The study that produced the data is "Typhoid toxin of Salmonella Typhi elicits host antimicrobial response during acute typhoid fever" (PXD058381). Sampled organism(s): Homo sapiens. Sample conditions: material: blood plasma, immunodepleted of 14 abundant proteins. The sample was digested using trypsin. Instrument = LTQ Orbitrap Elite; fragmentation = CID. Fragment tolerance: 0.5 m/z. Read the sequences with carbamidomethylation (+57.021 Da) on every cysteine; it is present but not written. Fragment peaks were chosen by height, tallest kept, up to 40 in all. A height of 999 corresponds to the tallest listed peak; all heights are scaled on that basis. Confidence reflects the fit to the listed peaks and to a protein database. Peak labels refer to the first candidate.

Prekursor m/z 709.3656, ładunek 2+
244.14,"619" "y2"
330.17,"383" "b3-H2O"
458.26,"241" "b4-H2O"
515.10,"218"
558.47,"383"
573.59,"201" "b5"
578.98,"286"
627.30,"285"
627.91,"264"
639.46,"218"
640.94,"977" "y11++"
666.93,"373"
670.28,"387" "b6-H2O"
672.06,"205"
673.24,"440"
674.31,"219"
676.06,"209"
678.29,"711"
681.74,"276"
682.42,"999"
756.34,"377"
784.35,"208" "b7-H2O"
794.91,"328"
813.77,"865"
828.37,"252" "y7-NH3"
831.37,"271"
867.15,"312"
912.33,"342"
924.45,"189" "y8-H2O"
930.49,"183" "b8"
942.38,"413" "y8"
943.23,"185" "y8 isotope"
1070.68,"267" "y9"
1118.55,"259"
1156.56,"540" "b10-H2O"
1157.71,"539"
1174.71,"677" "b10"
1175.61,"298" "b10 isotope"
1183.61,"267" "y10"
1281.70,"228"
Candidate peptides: {"HPLKPDNQPFPQ": "99%"}
Modifications: none
Molecular formula: C65H96N18O18
Matched intensity: 42%
Source protein: Histidine-rich glycoprotein (HRG, P04196)
Location: 487-498
Peptide ends: one end was not made by the enzyme